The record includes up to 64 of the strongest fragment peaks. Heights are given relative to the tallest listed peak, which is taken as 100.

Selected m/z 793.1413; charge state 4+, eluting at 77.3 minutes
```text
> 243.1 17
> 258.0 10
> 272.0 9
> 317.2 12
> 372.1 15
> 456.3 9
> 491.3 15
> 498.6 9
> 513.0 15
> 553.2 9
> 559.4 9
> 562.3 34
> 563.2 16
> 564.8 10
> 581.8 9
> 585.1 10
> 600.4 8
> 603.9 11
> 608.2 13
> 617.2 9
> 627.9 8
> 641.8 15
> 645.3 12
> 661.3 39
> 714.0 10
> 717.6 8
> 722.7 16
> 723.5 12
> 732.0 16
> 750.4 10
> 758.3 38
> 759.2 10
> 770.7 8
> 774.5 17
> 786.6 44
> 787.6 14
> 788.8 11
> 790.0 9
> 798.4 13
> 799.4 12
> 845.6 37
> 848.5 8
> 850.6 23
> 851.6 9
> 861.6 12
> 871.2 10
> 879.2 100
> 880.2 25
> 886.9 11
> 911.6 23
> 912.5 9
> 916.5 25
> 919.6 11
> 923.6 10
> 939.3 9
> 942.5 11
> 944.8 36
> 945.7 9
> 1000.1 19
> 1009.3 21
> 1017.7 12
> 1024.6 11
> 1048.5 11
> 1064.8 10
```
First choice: AQHTC(+57.02)SLILEEMGQGGLETIRNEALNER, 0.90
Modifications: carbamidomethylation on C5; Calculated monoisotopic mass: 3168.5292 Da; Share of listed intensity explained: 37%; Backbone bonds with an ion: 10 of 27; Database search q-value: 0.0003; Measured neutral mass: 3168.536 Da
Fragment annotation: b(8)++ (456.3), b(9)++ (513.0), y(13)++ (758.3), y(14)++ (786.6), b(7) (798.4), y(7) (845.6), y(15)++ (850.6), y(16)++ (879.2), b(8) (911.6), b(8) iso1 (912.5), y(17)++ (944.8), y(18)++ (1009.3), b(9) (1024.6)

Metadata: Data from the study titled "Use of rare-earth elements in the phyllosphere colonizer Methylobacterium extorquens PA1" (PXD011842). Taxon: Methylorubrum extorquens PA1. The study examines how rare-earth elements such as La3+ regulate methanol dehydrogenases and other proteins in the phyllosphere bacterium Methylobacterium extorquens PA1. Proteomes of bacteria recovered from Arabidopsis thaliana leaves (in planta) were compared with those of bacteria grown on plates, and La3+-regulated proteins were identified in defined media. The sample: strain: PA1; material: bacterial cells. For digestion, trypsin was used. Acquired on Orbitrap Fusion with HCD. Low-resolution MS/MS; allow 0.5 m/z on fragment masses.